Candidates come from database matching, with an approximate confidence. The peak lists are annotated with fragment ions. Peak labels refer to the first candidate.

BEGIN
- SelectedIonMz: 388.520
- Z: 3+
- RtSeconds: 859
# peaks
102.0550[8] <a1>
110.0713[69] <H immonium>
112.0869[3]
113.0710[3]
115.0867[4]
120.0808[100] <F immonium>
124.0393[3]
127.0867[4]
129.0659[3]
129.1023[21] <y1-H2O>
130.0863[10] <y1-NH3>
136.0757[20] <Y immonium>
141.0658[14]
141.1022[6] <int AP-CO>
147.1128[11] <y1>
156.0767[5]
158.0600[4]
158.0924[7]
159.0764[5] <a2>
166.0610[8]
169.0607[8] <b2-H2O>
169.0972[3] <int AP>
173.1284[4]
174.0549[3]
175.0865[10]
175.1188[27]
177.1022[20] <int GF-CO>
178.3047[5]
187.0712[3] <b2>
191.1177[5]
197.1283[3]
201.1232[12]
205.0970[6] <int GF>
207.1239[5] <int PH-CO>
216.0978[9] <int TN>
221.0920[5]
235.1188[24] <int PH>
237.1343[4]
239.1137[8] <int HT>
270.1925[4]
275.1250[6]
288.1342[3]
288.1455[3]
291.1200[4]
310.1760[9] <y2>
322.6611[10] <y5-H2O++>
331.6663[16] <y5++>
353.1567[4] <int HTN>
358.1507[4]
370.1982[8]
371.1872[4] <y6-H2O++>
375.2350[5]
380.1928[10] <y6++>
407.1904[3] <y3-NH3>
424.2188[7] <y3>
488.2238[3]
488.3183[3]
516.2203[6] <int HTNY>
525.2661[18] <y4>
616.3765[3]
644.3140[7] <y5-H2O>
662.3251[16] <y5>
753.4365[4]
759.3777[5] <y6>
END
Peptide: EGFAPHTNYK, 99%
Elemental formula: C53H74N14O16 | Monoisotopic mass: 1162.5407 Da | Matched intensity: 71% | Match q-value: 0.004 | Neutral mass: 1162.538 Da

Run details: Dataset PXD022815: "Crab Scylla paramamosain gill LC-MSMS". Species: Scylla paramamosain. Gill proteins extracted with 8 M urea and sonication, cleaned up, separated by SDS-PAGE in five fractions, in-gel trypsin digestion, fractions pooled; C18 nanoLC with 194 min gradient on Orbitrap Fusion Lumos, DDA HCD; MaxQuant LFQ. The digest was prepared with trypsin. Mass spectrometer Orbitrap Fusion Lumos, fragmentation HCD.